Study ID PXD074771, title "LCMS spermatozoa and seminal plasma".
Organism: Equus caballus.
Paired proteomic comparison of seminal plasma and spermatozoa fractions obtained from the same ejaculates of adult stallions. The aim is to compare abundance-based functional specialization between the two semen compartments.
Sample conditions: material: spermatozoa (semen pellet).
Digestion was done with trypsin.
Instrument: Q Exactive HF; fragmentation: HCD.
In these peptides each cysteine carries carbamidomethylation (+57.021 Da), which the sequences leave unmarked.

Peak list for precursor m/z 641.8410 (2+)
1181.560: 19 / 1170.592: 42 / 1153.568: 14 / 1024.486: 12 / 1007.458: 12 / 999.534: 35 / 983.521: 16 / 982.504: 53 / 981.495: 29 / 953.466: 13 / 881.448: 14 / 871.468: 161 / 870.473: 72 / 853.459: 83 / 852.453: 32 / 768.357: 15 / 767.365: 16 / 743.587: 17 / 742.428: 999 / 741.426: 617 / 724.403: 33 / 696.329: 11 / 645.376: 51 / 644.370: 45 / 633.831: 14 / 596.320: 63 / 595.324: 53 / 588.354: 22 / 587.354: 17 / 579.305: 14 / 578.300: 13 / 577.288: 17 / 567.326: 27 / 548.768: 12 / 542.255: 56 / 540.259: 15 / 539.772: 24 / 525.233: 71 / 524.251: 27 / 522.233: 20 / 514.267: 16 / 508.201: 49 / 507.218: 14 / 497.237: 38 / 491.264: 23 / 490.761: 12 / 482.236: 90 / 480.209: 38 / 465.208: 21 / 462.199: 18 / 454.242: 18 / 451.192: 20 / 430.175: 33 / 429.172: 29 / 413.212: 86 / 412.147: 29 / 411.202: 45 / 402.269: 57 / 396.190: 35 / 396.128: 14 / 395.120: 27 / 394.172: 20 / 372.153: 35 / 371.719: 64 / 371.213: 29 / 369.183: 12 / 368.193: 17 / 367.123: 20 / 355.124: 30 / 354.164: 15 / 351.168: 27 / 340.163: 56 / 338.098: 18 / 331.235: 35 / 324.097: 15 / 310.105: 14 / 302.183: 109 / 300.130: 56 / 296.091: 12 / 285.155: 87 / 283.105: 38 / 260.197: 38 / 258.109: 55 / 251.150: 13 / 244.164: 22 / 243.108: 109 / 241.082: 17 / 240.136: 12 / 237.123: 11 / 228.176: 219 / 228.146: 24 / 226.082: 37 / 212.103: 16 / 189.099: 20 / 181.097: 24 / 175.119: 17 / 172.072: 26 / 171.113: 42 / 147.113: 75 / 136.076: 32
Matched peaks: y1 (147.113), b2 (171.113), internal PGG (212.103), internal GGQ (243.108), y2 (260.197), b3 (285.155), internal GNQ (300.130), y3 (331.235), internal PGGQ (340.163), y8(2+) (371.213), internal NQE (372.153), b4-NH3 (396.190), y4 (402.269), b4 (413.212), internal GNQE (429.172), internal PGGQAA (482.236), y10-H2O(2+) (490.761), b5-H2O (524.251), b5-NH3 (525.233), b5 (542.255), y6 (587.354), y7 (644.370), b7 (696.329), y8-NH3 (724.403), y8 (741.426), y9-H2O (852.453), y9 (870.473), y10-NH3 (981.495)
Potential peptides:
- LGNQEPGGQAALK, 99%
Mods: none; Precursor mass error: -0.2 ppm; Measured neutral mass: 1281.667 Da